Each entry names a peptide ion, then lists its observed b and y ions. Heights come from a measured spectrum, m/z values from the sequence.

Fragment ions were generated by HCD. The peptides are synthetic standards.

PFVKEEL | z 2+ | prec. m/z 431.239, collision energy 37
Mz: 132.102 | y: 100 | id: y1;
Mz: 245.128 | y: 62 | id: b2;
Mz: 301.171 | y: 3 | id: b5^2;
Mz: 344.197 | y: 18 | id: b3;
Mz: 390.187 | y: 3 | id: y3;
Mz: 472.292 | y: 5 | id: b4;
Mz: 518.282 | y: 46 | id: y4;
Mz: 601.334 | y: 3 | id: b5;
Mz: 617.350 | y: 14 | id: y5;
Mz: 764.419 | y: 5 | id: y6

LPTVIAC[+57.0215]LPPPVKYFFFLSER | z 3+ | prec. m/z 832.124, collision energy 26
Mz: 175.119 | y: 9 | id: y1;
Mz: 211.144 | y: 18 | id: b2;
Mz: 312.192 | y: 14 | id: b3;
Mz: 391.194 | y: 2 | id: y3;
Mz: 411.260 | y: 31 | id: b4;
Mz: 504.278 | y: 2 | id: y4;
Mz: 524.344 | y: 13 | id: b5;
Mz: 595.381 | y: 4 | id: b6;
Mz: 618.824 | y: 4 | id: y9^2;
Mz: 651.346 | y: 6 | id: y5;
Mz: 716.885 | y: 3 | id: y11^2;
Mz: 755.412 | y: 13 | id: b7;
Mz: 765.411 | y: 17 | id: y12^2;
Mz: 775.444 | y: 3 | id: b14^2;
Mz: 798.414 | y: 13 | id: y6;
Mz: 813.938 | y: 100 | id: y13^2;
Mz: 868.496 | y: 17 | id: b8;
Mz: 870.480 | y: 17 | id: y14^2;
Mz: 945.483 | y: 12 | id: y7;
Mz: 950.495 | y: 27 | id: y15^2;
Mz: 986.013 | y: 54 | id: y16^2;
Mz: 1042.556 | y: 61 | id: y17^2;
Mz: 1092.090 | y: 22 | id: y18^2;
Mz: 1108.546 | y: 13 | id: y8;
Mz: 1142.614 | y: 30 | id: y19^2;
Mz: 1191.140 | y: 8 | id: y20^2;
Mz: 1432.762 | y: 4 | id: y11;
Mz: 1529.815 | y: 4 | id: y12;
Mz: 1626.868 | y: 9 | id: y13

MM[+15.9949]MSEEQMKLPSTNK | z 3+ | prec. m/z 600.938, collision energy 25
Mz: 147.113 | y: 6 | id: y1;
Mz: 261.156 | y: 4 | id: y2;
Mz: 279.083 | y: 29 | id: b2;
Mz: 362.203 | y: 1 | id: y3;
Mz: 410.124 | y: 7 | id: b3;
Mz: 546.288 | y: 25 | id: y5;
Mz: 588.308 | y: 7 | id: y10^2;
Mz: 626.198 | y: 3 | id: b5;
Mz: 628.263 | y: 3 | id: b10^2;
Mz: 652.829 | y: 6 | id: y11^2;
Mz: 659.372 | y: 12 | id: y6;
Mz: 696.345 | y: 34 | id: y12^2;
Mz: 761.866 | y: 100 | id: y13^2;
Mz: 787.467 | y: 4 | id: y7;
Mz: 835.383 | y: 25 | id: y14^2;
Mz: 883.299 | y: 3 | id: b7;
Mz: 918.508 | y: 3 | id: y8;
Mz: 1014.340 | y: 1 | id: b8

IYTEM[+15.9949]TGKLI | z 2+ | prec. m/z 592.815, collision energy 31
Mz: 132.102 | y: 24 | id: y1;
Mz: 245.186 | y: 30 | id: y2;
Mz: 277.155 | y: 61 | id: b2;
Mz: 373.281 | y: 12 | id: y3;
Mz: 378.202 | y: 10 | id: b3;
Mz: 430.302 | y: 16 | id: y4;
Mz: 454.742 | y: 5 | id: y8^2;
Mz: 470.726 | y: 4 | id: b8^2;
Mz: 527.268 | y: 12 | id: b9^2;
Mz: 531.350 | y: 22 | id: y5;
Mz: 536.273 | y: 3 | id: y9^2;
Mz: 654.280 | y: 6 | id: b5;
Mz: 678.385 | y: 29 | id: y6;
Mz: 755.328 | y: 4 | id: b6;
Mz: 807.428 | y: 18 | id: y7;
Mz: 908.476 | y: 100 | id: y8;
Mz: 940.444 | y: 30 | id: b8;
Mz: 1053.529 | y: 20 | id: b9;
Mz: 1071.539 | y: 33 | id: y9

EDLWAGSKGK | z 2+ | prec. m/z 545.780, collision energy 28
Mz: 147.113 | y: 1 | id: y1;
Mz: 204.134 | y: 10 | id: y2;
Mz: 245.077 | y: 40 | id: b2;
Mz: 332.229 | y: 5 | id: y3;
Mz: 358.161 | y: 27 | id: b3;
Mz: 367.203 | y: 10 | id: y7^2;
Mz: 419.261 | y: 5 | id: y4;
Mz: 423.745 | y: 25 | id: y8^2;
Mz: 476.283 | y: 54 | id: y5;
Mz: 481.259 | y: 8 | id: y9^2;
Mz: 544.240 | y: 7 | id: b4;
Mz: 547.320 | y: 100 | id: y6;
Mz: 615.277 | y: 6 | id: b5;
Mz: 733.399 | y: 64 | id: y7;
Mz: 846.483 | y: 17 | id: y8;
Mz: 944.447 | y: 1 | id: b9;
Mz: 961.510 | y: 3 | id: y9

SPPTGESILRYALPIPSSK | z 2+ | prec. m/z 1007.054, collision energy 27
Mz: 147.113 | y: 4 | id: y1;
Mz: 185.092 | y: 7 | id: b2;
Mz: 234.145 | y: 7 | id: y2;
Mz: 418.230 | y: 100 | id: y4;
Mz: 628.366 | y: 52 | id: y6;
Mz: 693.375 | y: 7 | id: b13^2;
Mz: 741.451 | y: 7 | id: y7;
Mz: 741.901 | y: 9 | id: b14^2;
Mz: 798.443 | y: 6 | id: b15^2;
Mz: 846.970 | y: 4 | id: b16^2;
Mz: 890.486 | y: 4 | id: b17^2;
Mz: 915.012 | y: 26 | id: y17^2;
Mz: 963.538 | y: 19 | id: y18^2;
Mz: 1131.652 | y: 6 | id: y10;
Mz: 1201.621 | y: 7 | id: b11;
Mz: 1272.658 | y: 19 | id: b12;
Mz: 1385.742 | y: 72 | id: b13;
Mz: 1444.852 | y: 6 | id: y13;
Mz: 1595.879 | y: 89 | id: b15;
Mz: 1630.916 | y: 6 | id: y15;
Mz: 1829.017 | y: 15 | id: y17

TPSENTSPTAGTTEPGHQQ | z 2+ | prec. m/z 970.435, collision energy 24
Mz: 199.108 | y: 7 | id: b2;
Mz: 275.135 | y: 6 | id: y2;
Mz: 286.140 | y: 3 | id: b3;
Mz: 412.194 | y: 6 | id: y3;
Mz: 415.182 | y: 12 | id: b4;
Mz: 469.215 | y: 3 | id: y4;
Mz: 529.225 | y: 13 | id: b5;
Mz: 566.268 | y: 100 | id: y5;
Mz: 630.273 | y: 16 | id: b6;
Mz: 655.802 | y: 1 | id: y13^2;
Mz: 695.311 | y: 10 | id: y6;
Mz: 717.305 | y: 26 | id: b7;
Mz: 796.358 | y: 10 | id: y7;
Mz: 827.869 | y: 2 | id: y16^2;
Mz: 833.371 | y: 10 | id: b17^2;
Mz: 871.385 | y: 6 | id: y17^2;
Mz: 897.406 | y: 26 | id: y8;
Mz: 915.405 | y: 5 | id: b9;
Mz: 919.911 | y: 8 | id: y18^2;
Mz: 954.428 | y: 25 | id: y9;
Mz: 986.443 | y: 10 | id: b10;
Mz: 1025.465 | y: 10 | id: y10;
Mz: 1043.464 | y: 3 | id: b11;
Mz: 1126.512 | y: 4 | id: y11;
Mz: 1144.512 | y: 3 | id: b12;
Mz: 1223.565 | y: 54 | id: y12;
Mz: 1245.559 | y: 3 | id: b13;
Mz: 1310.597 | y: 18 | id: y13;
Mz: 1374.602 | y: 22 | id: b14;
Mz: 1411.645 | y: 7 | id: y14;
Mz: 1525.688 | y: 6 | id: y15;
Mz: 1654.730 | y: 1 | id: y16;
Mz: 1665.735 | y: 2 | id: b17;
Mz: 1741.762 | y: 3 | id: y17

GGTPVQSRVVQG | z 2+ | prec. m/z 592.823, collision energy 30
Mz: 204.098 | y: 29 | id: y2;
Mz: 216.098 | y: 15 | id: b3;
Mz: 303.166 | y: 7 | id: y3;
Mz: 436.751 | y: 3 | id: y8^2;
Mz: 485.277 | y: 100 | id: y9^2;
Mz: 535.801 | y: 4 | id: y10^2;
Mz: 540.278 | y: 4 | id: b6;
Mz: 555.307 | y: 8 | id: b11^2;
Mz: 558.336 | y: 5 | id: y5;
Mz: 645.368 | y: 30 | id: y6;
Mz: 773.426 | y: 69 | id: y7;
Mz: 783.411 | y: 6 | id: b8;
Mz: 872.495 | y: 20 | id: y8;
Mz: 882.479 | y: 12 | id: b9;
Mz: 969.548 | y: 48 | id: y9;
Mz: 981.548 | y: 31 | id: b10

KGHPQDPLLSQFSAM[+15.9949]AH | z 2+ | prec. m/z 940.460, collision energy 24
Mz: 156.077 | y: 25 | id: y1;
Mz: 323.183 | y: 50 | id: b3;
Mz: 663.321 | y: 100 | id: b6;
Mz: 847.901 | y: 25 | id: y15^2;
Mz: 862.925 | y: 75 | id: b16^2;
Mz: 876.412 | y: 25 | id: y16^2;
Mz: 1217.598 | y: 50 | id: y11

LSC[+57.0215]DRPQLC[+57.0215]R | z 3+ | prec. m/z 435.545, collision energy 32
Mz: 175.119 | y: 4 | id: y1;
Mz: 201.123 | y: 3 | id: b2;
Mz: 415.227 | y: 100 | id: y6^2;
Mz: 472.740 | y: 3 | id: y7^2;
Mz: 552.755 | y: 12 | id: y8^2;
Mz: 596.271 | y: 32 | id: y9^2;
Mz: 673.345 | y: 2 | id: y5